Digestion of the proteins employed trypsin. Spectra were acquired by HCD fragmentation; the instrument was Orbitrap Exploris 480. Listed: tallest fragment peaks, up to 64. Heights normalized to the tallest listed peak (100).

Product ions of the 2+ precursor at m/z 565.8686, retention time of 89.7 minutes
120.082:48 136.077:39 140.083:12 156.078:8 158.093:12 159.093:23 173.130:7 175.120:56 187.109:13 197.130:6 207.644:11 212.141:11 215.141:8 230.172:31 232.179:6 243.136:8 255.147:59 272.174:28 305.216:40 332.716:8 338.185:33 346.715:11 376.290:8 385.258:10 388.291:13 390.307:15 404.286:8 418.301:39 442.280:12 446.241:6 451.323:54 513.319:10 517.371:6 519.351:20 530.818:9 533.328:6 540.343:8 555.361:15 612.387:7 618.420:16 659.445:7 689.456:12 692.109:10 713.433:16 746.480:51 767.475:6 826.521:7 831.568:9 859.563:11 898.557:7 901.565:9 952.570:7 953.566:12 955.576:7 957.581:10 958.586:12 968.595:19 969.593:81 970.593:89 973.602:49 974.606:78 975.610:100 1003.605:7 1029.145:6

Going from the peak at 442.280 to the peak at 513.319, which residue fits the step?
Subtraction gives 71.039, which matches the residue mass of alanine (A) (71.037).

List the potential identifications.
* [+304.2071]-LTVAGLPR | very strong, 99%

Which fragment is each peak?
175.120 y1 | 272.174 y2 | 385.258 y3 | 442.280 y4 | 513.319 y5 | 612.387 y6 | 713.433 y7 | 418.301 b1 | 519.351 b2 | 618.420 b3 | 689.456 b4 | 746.480 b5 | 859.563 b6 | 158.093 y1-NH3 | 255.147 y2-NH3 | 390.307 a1 | 831.568 a6 | 305.216 whole tag

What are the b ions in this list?
b1, b2, b3, b4, b5 and b6.